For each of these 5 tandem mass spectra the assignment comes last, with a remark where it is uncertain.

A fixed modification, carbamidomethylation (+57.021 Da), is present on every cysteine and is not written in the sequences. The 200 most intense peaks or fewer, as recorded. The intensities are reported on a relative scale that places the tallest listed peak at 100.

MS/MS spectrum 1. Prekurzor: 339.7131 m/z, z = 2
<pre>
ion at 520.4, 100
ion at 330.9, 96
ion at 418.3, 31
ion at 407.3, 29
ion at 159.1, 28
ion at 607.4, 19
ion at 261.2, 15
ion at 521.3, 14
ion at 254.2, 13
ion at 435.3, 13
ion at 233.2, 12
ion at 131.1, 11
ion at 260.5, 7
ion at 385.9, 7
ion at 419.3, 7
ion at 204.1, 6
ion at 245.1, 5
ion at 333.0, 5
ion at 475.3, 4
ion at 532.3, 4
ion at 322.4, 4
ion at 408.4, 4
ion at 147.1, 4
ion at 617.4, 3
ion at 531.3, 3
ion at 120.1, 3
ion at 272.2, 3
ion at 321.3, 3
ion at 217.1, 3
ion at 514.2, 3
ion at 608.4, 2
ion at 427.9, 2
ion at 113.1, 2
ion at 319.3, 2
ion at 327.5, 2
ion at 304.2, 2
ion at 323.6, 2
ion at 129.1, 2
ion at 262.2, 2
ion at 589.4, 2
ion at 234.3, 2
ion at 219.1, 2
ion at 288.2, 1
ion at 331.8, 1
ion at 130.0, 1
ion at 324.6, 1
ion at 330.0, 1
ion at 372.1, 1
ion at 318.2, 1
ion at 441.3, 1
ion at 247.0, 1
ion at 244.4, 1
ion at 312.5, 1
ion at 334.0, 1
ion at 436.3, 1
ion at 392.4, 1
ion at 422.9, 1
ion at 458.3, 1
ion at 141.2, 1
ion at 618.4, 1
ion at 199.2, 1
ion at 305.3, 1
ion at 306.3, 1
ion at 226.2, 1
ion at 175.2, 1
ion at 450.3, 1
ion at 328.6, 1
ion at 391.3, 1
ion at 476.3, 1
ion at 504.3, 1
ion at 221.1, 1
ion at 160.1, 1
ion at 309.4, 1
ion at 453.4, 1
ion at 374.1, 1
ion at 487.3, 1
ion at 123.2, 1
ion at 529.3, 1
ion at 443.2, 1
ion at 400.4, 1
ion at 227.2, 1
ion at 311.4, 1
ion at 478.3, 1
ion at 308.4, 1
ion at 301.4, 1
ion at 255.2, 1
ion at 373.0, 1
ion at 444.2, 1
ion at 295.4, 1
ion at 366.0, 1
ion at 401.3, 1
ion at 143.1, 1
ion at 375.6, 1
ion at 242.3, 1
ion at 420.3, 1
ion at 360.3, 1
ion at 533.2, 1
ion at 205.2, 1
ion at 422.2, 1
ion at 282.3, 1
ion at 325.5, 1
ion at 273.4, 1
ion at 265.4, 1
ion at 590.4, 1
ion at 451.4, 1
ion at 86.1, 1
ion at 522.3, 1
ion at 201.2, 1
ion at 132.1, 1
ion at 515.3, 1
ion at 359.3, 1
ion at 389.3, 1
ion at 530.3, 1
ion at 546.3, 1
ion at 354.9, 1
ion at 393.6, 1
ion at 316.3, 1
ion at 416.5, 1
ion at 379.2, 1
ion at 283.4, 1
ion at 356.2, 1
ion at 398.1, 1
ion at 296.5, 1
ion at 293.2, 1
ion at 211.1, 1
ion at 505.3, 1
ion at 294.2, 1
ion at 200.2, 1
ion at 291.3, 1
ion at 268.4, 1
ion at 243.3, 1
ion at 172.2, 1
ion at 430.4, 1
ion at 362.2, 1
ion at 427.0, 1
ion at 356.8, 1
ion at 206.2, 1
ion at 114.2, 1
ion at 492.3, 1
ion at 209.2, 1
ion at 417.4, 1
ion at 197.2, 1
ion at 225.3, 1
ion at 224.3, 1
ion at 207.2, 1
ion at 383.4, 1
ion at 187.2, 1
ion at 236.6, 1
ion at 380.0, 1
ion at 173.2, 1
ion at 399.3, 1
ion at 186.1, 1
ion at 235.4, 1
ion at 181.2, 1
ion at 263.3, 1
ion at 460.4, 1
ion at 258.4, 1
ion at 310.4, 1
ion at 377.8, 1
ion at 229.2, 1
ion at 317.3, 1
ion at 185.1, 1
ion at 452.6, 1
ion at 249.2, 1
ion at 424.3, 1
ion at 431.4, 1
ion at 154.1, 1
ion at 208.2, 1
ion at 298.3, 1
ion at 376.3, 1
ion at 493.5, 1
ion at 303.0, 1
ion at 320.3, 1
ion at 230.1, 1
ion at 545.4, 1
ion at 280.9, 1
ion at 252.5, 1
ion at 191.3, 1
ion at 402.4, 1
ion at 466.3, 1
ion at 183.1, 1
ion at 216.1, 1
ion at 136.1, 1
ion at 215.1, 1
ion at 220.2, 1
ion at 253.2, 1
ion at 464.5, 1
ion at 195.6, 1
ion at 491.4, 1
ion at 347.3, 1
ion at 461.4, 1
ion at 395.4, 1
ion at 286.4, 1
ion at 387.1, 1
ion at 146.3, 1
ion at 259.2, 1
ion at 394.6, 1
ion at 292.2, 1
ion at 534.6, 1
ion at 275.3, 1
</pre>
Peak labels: none
Likeliest peptide: unknown

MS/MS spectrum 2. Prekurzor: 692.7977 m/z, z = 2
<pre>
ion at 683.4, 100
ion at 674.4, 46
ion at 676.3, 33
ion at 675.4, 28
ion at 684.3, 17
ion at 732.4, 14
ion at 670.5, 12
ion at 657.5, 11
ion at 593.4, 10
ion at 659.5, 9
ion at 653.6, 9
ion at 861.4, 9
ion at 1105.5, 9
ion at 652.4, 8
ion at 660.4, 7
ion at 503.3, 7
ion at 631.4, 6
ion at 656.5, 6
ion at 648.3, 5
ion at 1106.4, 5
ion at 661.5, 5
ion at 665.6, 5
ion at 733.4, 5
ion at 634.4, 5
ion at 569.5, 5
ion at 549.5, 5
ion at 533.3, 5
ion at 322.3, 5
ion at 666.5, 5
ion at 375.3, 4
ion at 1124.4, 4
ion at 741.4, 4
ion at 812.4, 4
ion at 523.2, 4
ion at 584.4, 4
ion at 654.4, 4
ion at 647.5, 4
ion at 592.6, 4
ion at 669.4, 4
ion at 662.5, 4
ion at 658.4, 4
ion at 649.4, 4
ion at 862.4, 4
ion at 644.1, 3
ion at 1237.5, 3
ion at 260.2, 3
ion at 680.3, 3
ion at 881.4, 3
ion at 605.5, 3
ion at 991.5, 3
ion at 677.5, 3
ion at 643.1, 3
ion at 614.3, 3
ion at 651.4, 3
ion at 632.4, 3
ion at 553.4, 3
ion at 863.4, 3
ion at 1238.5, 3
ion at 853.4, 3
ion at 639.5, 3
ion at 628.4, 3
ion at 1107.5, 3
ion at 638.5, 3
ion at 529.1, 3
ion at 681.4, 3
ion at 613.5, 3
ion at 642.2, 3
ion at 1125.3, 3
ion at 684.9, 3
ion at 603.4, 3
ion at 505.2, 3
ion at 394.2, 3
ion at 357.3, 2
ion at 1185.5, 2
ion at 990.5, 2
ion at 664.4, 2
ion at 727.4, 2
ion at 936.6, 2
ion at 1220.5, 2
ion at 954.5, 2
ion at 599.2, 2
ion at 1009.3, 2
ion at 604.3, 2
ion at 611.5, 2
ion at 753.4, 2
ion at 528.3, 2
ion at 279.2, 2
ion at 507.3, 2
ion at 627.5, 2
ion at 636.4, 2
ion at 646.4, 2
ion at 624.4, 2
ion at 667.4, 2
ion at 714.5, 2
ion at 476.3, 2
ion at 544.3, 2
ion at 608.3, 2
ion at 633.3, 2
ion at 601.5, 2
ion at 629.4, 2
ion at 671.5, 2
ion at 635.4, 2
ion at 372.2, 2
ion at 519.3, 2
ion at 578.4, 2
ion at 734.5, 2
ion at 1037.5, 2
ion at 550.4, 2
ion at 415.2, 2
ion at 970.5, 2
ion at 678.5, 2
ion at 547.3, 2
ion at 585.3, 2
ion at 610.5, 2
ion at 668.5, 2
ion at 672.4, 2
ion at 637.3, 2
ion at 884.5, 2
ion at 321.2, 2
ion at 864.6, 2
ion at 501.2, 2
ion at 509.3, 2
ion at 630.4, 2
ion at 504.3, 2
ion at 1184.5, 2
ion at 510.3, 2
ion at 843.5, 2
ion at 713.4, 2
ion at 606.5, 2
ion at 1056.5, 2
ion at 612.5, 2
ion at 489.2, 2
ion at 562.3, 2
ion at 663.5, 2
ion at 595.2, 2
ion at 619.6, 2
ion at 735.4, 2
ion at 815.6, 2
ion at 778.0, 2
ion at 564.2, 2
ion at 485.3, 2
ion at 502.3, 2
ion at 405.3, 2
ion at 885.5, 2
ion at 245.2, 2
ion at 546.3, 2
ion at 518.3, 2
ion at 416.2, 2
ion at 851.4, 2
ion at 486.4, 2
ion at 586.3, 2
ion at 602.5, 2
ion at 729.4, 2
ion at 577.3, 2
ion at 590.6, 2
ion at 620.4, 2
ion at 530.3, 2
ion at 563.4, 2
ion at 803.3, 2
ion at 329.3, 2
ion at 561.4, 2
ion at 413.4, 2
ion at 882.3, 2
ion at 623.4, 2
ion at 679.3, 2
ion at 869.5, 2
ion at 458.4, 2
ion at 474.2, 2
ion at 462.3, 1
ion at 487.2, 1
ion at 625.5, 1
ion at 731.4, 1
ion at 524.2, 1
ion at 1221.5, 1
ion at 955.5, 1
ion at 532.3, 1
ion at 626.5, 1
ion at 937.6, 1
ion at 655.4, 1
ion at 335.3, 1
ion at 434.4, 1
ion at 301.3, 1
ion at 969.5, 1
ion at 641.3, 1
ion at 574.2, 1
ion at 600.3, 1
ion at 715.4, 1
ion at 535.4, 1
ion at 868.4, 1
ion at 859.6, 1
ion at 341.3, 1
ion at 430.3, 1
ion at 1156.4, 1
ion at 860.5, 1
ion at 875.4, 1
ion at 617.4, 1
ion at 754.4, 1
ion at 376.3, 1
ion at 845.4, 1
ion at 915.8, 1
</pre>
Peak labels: none
Likeliest peptide: unidentified

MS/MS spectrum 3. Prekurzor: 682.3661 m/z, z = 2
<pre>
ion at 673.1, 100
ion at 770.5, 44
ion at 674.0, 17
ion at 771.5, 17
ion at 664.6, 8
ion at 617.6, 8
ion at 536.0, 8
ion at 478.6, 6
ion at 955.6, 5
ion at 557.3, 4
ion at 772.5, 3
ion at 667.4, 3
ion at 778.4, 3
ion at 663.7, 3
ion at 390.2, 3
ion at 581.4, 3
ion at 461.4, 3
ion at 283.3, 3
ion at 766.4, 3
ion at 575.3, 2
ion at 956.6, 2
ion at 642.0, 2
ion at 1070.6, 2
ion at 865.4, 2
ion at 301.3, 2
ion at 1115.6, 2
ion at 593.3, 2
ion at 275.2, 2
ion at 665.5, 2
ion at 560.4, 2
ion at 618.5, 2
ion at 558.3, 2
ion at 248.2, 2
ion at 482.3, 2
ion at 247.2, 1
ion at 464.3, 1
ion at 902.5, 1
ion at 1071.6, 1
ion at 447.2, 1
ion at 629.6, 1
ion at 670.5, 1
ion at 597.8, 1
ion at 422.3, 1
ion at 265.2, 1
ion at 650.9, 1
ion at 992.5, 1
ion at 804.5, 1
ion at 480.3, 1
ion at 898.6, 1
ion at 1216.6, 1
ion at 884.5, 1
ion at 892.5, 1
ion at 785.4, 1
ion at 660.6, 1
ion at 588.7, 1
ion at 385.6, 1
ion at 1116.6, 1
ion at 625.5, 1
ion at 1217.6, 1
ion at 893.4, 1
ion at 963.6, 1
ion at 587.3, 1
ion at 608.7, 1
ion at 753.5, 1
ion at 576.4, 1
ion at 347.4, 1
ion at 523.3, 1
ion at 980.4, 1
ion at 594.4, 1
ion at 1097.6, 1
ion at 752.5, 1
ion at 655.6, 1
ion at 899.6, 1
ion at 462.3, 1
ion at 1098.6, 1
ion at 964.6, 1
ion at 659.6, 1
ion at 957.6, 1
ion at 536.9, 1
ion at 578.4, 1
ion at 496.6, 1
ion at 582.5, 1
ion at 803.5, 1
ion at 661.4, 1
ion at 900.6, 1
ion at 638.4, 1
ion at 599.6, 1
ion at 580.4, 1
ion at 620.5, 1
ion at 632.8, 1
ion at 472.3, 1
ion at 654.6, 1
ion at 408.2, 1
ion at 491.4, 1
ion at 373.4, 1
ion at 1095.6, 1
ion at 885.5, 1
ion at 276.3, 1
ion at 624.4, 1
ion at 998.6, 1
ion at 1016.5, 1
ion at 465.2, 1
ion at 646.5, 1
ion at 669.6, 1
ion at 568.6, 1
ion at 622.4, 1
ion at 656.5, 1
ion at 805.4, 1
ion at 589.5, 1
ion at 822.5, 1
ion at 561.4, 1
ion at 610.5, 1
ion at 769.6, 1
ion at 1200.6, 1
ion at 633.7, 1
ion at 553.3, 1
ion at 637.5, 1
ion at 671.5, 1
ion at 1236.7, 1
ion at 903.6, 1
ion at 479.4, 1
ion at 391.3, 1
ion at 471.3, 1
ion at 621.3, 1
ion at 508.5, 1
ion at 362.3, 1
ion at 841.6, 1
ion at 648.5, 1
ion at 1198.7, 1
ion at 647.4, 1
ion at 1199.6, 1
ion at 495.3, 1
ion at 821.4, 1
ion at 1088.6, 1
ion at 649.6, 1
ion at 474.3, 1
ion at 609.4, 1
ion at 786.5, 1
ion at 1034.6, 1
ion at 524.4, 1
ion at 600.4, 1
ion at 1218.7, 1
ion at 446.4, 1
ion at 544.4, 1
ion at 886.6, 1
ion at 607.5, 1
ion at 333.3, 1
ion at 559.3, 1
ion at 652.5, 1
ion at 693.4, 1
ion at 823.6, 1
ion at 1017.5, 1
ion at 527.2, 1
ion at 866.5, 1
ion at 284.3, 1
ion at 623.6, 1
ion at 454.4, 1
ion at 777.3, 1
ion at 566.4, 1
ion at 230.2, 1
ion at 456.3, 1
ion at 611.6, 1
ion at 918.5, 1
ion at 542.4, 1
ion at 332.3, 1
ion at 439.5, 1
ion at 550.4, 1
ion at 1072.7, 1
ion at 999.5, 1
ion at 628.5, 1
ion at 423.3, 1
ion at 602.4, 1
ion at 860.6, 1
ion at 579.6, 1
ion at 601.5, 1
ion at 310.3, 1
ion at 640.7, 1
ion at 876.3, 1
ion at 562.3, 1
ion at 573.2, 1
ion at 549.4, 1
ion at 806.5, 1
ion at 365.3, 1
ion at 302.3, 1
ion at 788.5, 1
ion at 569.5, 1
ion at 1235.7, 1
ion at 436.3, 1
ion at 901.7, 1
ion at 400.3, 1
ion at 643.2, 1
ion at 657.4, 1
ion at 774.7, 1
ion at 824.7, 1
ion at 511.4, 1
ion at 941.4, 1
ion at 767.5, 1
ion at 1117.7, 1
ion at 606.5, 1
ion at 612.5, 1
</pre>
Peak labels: none
Likeliest peptide: no confident match

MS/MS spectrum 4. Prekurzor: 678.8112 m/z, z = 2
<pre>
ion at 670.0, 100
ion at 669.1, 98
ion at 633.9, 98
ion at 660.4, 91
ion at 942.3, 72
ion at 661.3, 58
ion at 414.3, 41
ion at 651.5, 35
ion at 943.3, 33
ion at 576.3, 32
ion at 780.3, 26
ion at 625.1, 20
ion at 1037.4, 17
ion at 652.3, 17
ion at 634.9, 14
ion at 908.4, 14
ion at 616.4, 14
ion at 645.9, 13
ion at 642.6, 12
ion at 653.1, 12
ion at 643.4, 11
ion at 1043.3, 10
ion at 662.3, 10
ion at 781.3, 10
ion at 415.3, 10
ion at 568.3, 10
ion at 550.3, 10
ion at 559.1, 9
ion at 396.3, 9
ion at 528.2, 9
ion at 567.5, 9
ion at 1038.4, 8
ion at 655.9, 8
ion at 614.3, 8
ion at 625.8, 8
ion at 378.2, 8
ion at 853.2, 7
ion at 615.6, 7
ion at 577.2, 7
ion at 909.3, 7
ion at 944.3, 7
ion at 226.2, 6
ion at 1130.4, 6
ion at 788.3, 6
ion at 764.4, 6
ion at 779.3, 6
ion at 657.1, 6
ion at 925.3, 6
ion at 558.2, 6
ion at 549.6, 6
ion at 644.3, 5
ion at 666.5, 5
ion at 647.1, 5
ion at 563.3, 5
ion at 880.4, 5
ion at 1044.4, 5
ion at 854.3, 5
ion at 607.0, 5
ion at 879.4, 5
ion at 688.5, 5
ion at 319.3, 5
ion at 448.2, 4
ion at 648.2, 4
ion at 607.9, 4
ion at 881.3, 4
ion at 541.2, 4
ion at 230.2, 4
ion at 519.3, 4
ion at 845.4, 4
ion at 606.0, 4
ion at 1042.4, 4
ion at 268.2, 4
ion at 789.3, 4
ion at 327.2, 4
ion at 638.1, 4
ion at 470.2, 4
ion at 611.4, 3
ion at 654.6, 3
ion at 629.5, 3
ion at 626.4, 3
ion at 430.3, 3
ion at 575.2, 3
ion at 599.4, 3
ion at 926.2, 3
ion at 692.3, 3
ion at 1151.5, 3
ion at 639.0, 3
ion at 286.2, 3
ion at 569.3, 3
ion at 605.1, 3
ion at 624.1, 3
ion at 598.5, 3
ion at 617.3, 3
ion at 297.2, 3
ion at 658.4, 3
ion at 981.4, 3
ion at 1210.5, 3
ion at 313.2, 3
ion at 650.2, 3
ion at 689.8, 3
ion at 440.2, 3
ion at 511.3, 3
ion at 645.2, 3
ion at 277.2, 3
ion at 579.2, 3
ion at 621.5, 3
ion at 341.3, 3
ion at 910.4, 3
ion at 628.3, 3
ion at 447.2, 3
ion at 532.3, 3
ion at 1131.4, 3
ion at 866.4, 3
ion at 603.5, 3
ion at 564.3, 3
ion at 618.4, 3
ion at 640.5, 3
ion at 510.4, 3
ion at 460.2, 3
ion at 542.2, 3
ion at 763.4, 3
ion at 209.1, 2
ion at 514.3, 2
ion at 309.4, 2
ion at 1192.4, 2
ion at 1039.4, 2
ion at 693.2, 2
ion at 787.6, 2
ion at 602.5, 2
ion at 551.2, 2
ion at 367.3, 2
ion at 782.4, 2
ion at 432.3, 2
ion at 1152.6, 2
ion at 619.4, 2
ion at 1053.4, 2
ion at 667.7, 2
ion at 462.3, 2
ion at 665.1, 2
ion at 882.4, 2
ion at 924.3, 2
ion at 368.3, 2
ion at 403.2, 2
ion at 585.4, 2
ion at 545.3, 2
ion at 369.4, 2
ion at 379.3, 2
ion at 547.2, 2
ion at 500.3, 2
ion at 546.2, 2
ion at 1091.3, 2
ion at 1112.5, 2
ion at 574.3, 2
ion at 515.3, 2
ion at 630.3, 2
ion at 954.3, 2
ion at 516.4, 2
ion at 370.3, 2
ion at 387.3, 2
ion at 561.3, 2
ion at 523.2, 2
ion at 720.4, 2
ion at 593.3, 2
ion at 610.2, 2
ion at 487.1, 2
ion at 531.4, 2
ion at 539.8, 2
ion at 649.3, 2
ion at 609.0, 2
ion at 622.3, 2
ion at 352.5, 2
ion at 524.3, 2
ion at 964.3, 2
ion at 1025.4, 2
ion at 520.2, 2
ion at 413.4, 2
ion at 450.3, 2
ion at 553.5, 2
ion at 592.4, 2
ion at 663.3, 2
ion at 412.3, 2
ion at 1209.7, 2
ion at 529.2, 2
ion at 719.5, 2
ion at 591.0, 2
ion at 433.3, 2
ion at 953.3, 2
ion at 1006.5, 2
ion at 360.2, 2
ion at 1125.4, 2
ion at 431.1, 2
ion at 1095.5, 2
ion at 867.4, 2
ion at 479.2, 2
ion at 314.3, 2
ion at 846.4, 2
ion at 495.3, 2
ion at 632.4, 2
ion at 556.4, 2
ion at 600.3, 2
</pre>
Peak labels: none
Likeliest peptide: no reliable match

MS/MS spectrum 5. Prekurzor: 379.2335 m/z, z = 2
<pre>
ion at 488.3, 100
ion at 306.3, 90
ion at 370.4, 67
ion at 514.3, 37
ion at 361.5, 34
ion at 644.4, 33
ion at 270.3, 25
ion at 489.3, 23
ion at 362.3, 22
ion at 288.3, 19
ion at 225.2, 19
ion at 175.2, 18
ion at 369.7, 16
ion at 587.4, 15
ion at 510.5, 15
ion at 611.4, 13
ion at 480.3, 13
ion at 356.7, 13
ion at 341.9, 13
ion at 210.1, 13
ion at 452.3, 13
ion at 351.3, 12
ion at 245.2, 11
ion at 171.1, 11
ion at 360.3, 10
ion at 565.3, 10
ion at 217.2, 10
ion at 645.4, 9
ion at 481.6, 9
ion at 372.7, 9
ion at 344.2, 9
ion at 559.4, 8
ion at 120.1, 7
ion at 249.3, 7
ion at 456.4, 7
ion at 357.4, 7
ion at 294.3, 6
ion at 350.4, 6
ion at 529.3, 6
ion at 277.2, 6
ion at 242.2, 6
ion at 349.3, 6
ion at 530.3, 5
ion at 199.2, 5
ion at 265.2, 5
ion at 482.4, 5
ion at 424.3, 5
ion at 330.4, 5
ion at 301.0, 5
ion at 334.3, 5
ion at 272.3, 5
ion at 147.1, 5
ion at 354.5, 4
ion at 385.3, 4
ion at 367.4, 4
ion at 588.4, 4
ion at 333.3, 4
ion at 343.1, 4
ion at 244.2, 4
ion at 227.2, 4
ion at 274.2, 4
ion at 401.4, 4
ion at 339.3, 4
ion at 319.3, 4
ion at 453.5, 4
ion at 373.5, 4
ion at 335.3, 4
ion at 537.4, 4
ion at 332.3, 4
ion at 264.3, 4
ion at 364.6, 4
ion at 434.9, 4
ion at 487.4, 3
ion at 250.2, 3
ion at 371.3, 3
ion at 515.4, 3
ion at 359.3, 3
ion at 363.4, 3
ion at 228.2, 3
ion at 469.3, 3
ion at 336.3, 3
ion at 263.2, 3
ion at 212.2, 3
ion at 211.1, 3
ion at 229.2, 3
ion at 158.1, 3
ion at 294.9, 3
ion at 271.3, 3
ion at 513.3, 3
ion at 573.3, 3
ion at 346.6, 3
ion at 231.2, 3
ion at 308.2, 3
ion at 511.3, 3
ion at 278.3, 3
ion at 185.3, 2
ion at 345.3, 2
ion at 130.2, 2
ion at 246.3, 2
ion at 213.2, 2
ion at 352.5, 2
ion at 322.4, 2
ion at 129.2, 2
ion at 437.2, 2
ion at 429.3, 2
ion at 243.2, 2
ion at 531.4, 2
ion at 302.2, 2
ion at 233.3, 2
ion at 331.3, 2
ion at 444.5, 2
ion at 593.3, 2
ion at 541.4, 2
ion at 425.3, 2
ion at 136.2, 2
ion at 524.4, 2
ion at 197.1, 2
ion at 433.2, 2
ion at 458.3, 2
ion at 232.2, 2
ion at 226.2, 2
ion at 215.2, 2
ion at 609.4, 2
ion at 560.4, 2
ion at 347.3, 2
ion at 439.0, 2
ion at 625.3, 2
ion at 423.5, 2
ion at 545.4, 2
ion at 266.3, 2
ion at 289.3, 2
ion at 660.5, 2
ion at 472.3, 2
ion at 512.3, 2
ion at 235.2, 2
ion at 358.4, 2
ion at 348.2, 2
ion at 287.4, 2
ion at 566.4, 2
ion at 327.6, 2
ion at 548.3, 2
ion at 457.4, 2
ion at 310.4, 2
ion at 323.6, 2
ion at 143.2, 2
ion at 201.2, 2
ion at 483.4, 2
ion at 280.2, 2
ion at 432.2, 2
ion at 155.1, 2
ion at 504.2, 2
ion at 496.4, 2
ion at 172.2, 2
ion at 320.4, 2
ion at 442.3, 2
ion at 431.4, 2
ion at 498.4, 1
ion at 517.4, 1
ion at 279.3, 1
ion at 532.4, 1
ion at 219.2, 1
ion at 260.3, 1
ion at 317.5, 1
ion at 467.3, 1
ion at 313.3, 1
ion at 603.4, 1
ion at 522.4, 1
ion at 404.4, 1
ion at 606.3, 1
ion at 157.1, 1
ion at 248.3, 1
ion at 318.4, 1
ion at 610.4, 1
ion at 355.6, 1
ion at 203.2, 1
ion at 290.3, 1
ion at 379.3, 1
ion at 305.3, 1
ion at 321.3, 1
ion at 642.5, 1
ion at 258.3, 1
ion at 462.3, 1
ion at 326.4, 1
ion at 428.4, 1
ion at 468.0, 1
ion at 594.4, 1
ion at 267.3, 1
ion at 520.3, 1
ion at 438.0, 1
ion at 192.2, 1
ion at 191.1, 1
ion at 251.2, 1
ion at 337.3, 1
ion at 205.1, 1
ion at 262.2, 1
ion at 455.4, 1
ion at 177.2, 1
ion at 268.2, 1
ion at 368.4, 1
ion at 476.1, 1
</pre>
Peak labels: y1 147.1, y2 244.2, y4 488.3, y5 587.4, y6 644.4, b2 171.1, b3 270.3, b5 514.3, b6 611.4, precursor-H2O^2 370.4, immonium F 120.1, y4 iso1 489.3, b5 iso1 515.4, y5 iso1 588.4, y6 iso1 645.4
Likeliest peptide: IGVPFPK
Match confidence: leaning

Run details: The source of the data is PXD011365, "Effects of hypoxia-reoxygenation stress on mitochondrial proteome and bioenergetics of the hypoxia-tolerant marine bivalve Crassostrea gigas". Derived from Magallana gigas. Digestion protease: trypsin. Expect fragment mass errors of up to 0.5 m/z.